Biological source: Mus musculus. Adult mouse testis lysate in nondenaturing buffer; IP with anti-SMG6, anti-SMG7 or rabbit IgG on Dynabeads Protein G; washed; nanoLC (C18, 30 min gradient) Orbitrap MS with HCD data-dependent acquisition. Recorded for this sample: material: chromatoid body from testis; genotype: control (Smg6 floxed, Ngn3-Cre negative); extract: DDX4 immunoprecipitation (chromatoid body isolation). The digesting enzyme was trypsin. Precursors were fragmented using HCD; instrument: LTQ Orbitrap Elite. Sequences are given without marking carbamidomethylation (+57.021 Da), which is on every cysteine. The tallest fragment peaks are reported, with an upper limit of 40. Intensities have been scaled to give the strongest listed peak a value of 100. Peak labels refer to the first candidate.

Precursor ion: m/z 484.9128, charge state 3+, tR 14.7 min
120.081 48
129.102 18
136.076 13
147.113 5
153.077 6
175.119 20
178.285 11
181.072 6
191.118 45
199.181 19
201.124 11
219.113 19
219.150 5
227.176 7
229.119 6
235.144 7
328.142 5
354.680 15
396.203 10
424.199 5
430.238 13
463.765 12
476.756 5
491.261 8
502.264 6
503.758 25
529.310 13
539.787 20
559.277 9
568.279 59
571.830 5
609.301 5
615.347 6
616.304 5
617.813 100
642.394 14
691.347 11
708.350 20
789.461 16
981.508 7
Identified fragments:
* 175.119 = y1
* 502.264 = y4
* 616.304 = y5
* 503.758 = y8^2+
* 568.279 = y9^2+
* 617.813 = y10^2+
* 691.347 = y11^2+
* 219.113 = b2
* 559.277 = y9-H2O^2+
* 609.301 = y10-NH3^2+
* 191.118 = a2
* 201.124 = internal VE-CO
* 229.119 = internal VE
* 120.081 = imm. F
Candidates, best first:
1. AFVEFSRNPTER | near certain, 99%
Mods: none
Intensity explained: 58%
Bond coverage: 7 of 11
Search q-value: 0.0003
Protein match: ATP-dependent RNA helicase TDRD9 (Tdrd9, Q14BI7)
Organism: Mus musculus